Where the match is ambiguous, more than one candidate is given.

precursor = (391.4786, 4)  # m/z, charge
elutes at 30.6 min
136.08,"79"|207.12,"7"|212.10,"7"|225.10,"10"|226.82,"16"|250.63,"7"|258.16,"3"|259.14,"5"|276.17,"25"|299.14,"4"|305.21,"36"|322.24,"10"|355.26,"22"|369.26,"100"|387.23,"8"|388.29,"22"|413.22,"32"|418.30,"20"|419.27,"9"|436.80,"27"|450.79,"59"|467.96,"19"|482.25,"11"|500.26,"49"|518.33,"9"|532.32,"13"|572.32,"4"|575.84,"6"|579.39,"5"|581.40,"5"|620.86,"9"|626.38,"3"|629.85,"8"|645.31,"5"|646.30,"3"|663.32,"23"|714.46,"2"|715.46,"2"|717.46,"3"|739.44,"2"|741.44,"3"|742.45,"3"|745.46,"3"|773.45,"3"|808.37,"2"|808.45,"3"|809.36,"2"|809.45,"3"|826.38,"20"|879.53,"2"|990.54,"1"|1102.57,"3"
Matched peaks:
y2 +TR: 276.17
y3 +H: 413.22
y3++: 207.12
y4 +S: 500.26
y4++: 250.63
y5 +Y: 663.32
y6 +Y: 826.38
b1++ +[+304.2071]-K[+304.2071]: 369.26
b2++ +Y: 450.79
b3++ +Y: 532.32
b4++ +S: 575.84
y2-H2O: 258.16
y2-NH3: 259.14
y4-H2O: 482.25
y5-H2O: 645.31
y6-H2O: 808.37
y6-NH3: 809.36
internal SH: 225.10
Imm-Y: 136.08
whole tag: 305.21
Best candidate: [+304.2071]-K[+304.2071]YYSHTR
Conf.: 99%
Modified residues: a TMTpro tag on the N-terminus and a TMTpro tag on K1
Matched intensity: 67%
Cleavages seen: 5 of 6
Source protein: Large ribosomal subunit protein uL13 (rplM, Q6MQH5)
Precursor neutral mass: 1561.885 Da

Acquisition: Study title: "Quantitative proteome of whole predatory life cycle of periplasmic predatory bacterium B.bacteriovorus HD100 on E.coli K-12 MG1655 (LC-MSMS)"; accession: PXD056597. The sample was obtained from Bdellovibrio bacteriovorus HD100. Experimental condition: strain: HD100 and K-12 MG1655; material: cell pellet; genotype: wild type; medium: Ca/HEPES buffer. Proteins were proteolysed with trypsin. Run on Orbitrap Fusion Lumos.